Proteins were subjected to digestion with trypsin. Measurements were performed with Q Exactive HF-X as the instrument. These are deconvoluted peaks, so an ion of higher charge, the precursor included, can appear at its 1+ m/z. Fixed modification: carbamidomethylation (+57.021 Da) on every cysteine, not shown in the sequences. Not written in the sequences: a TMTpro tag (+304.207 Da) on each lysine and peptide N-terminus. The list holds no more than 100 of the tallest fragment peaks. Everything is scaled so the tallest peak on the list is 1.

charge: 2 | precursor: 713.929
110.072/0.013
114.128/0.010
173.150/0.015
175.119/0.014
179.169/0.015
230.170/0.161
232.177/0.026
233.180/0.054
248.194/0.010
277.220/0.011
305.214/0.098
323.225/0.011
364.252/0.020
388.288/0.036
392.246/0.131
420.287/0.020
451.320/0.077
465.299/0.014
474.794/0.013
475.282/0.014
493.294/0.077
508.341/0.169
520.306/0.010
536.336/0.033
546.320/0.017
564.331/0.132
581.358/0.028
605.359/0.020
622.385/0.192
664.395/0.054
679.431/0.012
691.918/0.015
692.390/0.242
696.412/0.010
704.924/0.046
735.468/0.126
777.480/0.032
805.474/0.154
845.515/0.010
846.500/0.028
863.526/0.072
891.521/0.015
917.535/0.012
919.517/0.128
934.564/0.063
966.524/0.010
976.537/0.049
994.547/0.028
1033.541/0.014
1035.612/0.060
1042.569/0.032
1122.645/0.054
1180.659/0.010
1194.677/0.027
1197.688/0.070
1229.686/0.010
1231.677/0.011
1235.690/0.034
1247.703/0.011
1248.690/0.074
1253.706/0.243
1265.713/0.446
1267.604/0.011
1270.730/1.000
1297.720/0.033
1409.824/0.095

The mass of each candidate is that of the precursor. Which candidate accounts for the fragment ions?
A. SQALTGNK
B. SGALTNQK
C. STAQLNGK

C

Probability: 99%
Fragment annotation: {"451.32": "y1", "508.34": "y2", "622.39": "y3", "735.47": "y4", "863.53": "y5", "934.56": "y6", "1035.61": "y7", "392.25": "b1", "493.29": "b2", "564.33": "b3", "692.39": "b4", "805.47": "b5", "919.52": "b6", "976.54": "b7", "605.36": "y3-NH3", "846.50": "y5-NH3", "917.54": "y6-NH3", "475.28": "b2-H2O", "546.32": "b3-H2O", "364.25": "a1", "465.30": "a2", "536.34": "a3", "664.40": "a4", "777.48": "a5", "891.52": "a6", "704.92": "precursor-H2O++", "305.21": "cleaved tag"}